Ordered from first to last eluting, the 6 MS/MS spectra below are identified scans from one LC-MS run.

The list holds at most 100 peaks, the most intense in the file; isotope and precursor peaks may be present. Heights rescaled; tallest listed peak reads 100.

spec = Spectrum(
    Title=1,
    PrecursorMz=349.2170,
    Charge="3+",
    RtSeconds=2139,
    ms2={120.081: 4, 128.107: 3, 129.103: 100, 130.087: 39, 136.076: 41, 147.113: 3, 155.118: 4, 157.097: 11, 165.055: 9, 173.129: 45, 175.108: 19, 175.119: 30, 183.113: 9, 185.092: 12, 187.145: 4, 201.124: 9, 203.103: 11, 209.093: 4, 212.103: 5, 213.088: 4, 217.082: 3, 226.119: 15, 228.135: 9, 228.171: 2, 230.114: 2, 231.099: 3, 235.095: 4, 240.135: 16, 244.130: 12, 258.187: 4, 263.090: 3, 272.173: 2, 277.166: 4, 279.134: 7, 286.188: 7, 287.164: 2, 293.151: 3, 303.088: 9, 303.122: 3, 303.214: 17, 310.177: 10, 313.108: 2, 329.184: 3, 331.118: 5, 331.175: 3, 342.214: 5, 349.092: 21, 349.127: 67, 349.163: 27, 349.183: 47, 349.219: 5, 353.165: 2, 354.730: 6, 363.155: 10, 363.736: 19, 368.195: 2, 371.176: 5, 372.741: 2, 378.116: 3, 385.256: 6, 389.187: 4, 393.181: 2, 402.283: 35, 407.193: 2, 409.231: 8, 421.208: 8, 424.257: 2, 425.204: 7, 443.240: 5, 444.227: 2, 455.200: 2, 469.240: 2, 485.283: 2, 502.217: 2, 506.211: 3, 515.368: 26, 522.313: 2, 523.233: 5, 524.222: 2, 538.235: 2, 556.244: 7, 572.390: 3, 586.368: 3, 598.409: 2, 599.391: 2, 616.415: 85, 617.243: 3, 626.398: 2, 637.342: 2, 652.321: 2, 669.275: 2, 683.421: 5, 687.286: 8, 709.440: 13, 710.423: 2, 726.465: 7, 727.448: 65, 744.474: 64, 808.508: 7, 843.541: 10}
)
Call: TTVQTIVKR
Posterior probability: 99%
Alternatives: none in contention
What each peak is: {"175.119": "y1", "303.214": "y2", "402.283": "y3", "515.368": "y4", "258.187": "y4++", "616.415": "y5", "744.474": "y6", "372.741": "y6++", "843.541": "y7", "203.103": "b2", "286.188": "y2-NH3", "385.256": "y3-NH3", "598.409": "y5-H2O", "599.391": "y5-NH3", "726.465": "y6-H2O", "727.448": "y6-NH3", "363.736": "y6-H2O++", "185.092": "b2-H2O", "175.108": "a2", "349.219": "p+++", "173.129": "internal TV-CO", "183.113": "internal TV-H2O", "201.124": "internal TV", "212.103": "internal QT-H2O", "228.135": "internal VQ", "228.171": "internal VK", "230.114": "internal QT", "329.184": "internal TVQ"}

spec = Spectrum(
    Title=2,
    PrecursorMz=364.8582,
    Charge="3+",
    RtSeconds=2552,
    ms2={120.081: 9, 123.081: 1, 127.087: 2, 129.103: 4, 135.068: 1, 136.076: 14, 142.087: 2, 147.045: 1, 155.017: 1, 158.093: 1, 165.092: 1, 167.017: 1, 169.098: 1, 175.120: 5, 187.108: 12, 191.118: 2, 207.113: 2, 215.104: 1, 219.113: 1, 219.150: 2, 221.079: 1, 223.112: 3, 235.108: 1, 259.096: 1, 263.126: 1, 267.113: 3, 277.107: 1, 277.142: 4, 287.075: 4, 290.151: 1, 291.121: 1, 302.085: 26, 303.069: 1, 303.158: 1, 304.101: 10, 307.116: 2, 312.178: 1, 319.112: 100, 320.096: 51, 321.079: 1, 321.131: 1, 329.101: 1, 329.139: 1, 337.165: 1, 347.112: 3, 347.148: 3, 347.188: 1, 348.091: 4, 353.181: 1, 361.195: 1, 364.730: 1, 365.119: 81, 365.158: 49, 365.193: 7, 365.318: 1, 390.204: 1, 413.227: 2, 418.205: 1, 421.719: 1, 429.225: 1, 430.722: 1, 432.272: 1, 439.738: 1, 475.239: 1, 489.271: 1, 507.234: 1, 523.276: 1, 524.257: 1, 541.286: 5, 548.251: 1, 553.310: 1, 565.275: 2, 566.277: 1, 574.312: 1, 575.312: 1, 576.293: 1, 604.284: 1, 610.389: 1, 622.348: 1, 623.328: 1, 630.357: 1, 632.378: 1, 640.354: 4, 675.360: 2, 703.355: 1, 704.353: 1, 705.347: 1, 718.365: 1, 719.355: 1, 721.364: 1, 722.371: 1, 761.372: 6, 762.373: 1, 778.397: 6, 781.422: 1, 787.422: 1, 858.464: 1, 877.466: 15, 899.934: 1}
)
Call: YAAFVQTHR
Posterior probability: 90%
Alternatives: none in contention
What each peak is: {"175.120": "y1", "312.178": "y2", "413.227": "y3", "541.286": "y4", "640.354": "y5", "787.422": "y6", "858.464": "y7", "235.108": "b2", "158.093": "y1-NH3", "523.276": "y4-H2O", "524.257": "y4-NH3", "622.348": "y5-H2O", "623.328": "y5-NH3", "120.081": "imm. F", "136.076": "imm. Y"}
Probable co-eluting peptide: DVVGRFNER (3+), giving b2 215.104, y3 418.205, y4 565.275, y6 778.397, y7 877.466

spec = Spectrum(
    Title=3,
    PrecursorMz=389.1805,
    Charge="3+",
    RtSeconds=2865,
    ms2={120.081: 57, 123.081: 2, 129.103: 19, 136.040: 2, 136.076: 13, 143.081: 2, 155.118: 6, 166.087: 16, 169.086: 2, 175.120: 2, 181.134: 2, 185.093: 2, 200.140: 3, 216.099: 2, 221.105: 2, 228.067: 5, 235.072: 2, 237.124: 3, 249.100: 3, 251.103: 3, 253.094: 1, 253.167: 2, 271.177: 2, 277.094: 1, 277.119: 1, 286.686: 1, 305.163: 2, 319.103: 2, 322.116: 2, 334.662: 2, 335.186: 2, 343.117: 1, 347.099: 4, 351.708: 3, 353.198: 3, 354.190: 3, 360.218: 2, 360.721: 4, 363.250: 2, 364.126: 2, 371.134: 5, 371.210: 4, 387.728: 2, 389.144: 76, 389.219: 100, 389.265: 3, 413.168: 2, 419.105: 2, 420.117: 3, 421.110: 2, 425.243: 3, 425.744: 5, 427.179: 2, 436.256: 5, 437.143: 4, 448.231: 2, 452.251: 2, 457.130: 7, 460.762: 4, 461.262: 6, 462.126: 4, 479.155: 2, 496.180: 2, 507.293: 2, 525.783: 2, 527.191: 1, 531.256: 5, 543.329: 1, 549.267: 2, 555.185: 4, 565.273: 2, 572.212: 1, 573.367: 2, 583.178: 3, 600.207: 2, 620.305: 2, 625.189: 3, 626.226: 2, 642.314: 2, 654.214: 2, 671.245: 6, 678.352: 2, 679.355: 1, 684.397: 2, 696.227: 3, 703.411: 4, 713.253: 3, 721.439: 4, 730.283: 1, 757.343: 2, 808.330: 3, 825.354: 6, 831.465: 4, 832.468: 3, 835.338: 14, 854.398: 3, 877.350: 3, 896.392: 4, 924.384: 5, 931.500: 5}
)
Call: NEHDYAKAAF
Posterior probability: 99%
Alternatives: none in contention
What each peak is: {"166.087": "y1", "237.124": "y2", "436.256": "y4", "507.293": "y5", "496.180": "b4", "730.283": "b6", "364.126": "b3-NH3", "479.155": "b4-NH3", "713.253": "b6-NH3", "216.099": "a2", "271.177": "internal AKA", "120.081": "imm. F", "136.076": "imm. Y"}

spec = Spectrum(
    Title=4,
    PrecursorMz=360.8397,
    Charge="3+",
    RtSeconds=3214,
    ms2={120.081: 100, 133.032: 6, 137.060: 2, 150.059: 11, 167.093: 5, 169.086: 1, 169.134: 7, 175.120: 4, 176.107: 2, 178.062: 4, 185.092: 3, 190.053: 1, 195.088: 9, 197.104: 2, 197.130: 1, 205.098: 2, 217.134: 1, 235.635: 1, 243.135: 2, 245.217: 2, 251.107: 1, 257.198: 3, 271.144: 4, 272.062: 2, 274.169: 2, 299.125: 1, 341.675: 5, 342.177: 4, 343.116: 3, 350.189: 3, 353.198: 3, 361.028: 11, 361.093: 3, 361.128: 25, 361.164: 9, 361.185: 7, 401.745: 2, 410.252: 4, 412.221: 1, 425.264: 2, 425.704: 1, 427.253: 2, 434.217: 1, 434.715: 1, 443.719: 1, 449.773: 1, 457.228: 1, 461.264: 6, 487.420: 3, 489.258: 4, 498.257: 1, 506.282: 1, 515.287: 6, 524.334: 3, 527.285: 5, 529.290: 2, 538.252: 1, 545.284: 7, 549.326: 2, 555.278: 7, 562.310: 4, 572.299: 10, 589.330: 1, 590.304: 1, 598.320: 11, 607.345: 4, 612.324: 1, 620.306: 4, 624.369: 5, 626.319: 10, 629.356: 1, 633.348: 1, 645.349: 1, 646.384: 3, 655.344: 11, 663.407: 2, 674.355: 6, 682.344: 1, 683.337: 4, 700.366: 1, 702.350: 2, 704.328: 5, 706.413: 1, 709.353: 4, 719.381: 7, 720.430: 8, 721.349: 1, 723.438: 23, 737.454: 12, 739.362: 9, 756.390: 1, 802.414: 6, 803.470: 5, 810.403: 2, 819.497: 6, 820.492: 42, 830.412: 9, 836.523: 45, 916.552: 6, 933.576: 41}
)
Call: FGHGRFQTM
Posterior probability: 99%
Alternatives: none in contention
What each peak is: {"150.059": "y1", "251.107": "y2", "682.344": "y5", "341.675": "y5++", "739.362": "y6", "205.098": "b2", "555.278": "b5", "702.350": "b6", "830.412": "b7", "721.349": "y6-H2O", "538.252": "b5-NH3", "457.228": "b8-H2O++", "527.285": "a5", "674.355": "a6", "802.414": "a7", "489.258": "internal GRFQ", "498.257": "internal HGRF", "120.081": "imm. F", "342.177": "y5++ isotope"}

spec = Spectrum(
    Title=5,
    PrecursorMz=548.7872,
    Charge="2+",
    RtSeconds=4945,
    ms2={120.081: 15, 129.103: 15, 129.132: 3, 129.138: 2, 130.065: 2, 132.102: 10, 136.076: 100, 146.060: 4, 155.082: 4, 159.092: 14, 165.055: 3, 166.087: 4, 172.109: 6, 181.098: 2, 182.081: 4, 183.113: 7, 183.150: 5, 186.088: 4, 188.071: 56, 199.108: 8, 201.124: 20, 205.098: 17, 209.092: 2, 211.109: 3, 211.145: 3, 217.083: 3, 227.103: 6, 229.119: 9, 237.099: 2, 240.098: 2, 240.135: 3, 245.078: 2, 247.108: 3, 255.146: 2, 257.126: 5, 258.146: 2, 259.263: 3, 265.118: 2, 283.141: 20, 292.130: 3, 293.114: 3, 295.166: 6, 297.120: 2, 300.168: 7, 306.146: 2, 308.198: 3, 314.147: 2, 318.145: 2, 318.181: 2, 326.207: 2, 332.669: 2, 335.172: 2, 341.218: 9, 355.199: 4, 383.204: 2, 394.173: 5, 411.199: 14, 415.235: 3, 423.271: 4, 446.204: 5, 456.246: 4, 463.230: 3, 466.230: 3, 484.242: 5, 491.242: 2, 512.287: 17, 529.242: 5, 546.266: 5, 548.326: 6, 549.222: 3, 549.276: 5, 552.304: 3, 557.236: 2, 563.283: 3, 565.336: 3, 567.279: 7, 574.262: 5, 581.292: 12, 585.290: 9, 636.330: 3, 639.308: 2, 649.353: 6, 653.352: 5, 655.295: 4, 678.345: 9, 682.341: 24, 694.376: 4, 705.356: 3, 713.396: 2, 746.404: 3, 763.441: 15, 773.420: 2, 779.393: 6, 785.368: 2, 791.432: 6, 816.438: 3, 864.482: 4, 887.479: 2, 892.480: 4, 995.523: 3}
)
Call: TPEKEPPLW
Posterior probability: 99%
Alternatives: none in contention
What each peak is: {"205.098": "y1", "318.181": "y2", "415.235": "y3", "512.287": "y4", "995.523": "y8", "199.108": "b2", "456.246": "b4", "585.290": "b5", "682.341": "b6", "779.393": "b7", "892.480": "b8", "181.098": "b2-H2O", "567.279": "b5-H2O", "332.669": "b6-H2O++", "864.482": "a8", "159.092": "imm. W"}

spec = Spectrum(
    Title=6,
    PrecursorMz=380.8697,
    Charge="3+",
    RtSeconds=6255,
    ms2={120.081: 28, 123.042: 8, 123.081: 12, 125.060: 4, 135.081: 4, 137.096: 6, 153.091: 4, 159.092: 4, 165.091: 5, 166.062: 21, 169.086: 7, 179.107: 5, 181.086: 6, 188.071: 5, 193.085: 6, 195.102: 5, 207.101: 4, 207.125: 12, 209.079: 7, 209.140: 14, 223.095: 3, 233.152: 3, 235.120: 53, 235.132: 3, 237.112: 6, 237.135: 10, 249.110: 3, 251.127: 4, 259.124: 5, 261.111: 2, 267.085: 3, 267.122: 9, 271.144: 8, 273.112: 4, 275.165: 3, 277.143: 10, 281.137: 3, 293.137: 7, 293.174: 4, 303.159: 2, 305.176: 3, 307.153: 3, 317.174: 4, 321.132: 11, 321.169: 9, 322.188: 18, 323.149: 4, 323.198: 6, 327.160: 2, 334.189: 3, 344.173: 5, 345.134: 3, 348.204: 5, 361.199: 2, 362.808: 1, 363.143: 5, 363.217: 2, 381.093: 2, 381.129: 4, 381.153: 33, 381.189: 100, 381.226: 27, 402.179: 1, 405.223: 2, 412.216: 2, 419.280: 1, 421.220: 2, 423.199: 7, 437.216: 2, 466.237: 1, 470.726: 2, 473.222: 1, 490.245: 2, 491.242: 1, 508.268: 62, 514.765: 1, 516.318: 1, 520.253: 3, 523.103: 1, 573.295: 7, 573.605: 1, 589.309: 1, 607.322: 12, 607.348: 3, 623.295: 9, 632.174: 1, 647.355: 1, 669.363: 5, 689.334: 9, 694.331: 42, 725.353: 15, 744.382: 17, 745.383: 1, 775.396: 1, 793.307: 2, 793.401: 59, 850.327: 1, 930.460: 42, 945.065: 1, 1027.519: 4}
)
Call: LPHVADFRW
Posterior probability: 99%
Alternatives: none in contention
What each peak is: {"361.199": "y2", "508.268": "y3", "623.295": "y4", "694.331": "y5", "793.401": "y6", "930.460": "y7", "1027.519": "y8", "348.204": "b3", "317.174": "b6++", "344.173": "y2-NH3", "491.242": "y3-NH3", "775.396": "y6-H2O", "334.189": "internal PHV", "405.223": "internal PHVA", "423.199": "internal HVAD", "490.245": "internal ADFR", "520.253": "internal PHVAD", "120.081": "imm. F", "159.092": "imm. W"}

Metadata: Sample origin: Homo sapiens. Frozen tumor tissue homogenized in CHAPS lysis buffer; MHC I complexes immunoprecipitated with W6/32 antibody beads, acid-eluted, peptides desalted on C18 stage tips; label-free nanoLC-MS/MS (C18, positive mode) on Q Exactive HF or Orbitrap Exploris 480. Sample details: material: lung tumor tissue; clinical group: non-small cell lung carcinoma; extract: MHC class I immunoprecipitation (W6/32), eluted peptides. No protease step here; the peptides were measured undigested.